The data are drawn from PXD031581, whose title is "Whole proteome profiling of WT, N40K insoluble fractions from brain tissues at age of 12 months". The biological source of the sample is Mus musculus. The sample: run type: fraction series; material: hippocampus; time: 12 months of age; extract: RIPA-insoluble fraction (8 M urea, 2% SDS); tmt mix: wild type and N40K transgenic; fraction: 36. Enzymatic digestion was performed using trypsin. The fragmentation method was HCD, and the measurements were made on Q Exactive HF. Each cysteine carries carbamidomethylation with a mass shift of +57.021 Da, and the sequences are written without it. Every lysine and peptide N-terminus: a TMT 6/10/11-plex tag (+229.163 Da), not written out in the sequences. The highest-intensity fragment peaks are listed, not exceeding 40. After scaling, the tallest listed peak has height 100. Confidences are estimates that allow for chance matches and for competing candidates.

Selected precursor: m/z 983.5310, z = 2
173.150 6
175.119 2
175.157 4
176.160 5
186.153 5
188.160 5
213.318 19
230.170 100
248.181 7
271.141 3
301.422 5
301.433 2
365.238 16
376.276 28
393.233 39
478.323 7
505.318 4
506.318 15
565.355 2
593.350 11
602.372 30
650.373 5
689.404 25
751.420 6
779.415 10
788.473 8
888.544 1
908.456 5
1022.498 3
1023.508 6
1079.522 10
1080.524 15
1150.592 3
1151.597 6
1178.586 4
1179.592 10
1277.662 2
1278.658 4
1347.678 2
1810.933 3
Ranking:
1) YLSGEENGVVSPEK (99%)
Formula: C81[13C]8H142N18[15N]2O29 | Theoretical neutral mass: 1965.0461 Da | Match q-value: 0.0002
Labelled peaks:
- tag ion, 230.170
- b_1, 393.233
- y_3, 602.372
- y_1, 376.276
- y_4, 689.404
- a_1, 365.238
- b_2, 506.318
- b_3, 593.350
- b_8, 1079.522
- b_5, 779.415
- y_5, 788.473
- a_2, 478.323
- a_5, 751.420
- b_6, 908.456
- b_4, 650.373
- b_9, 1178.586
- y_2, 505.318
- b_7, 1022.498
- a_9, 1150.592
- int NGV, 271.141
- a_3, 565.355
- b_10, 1277.662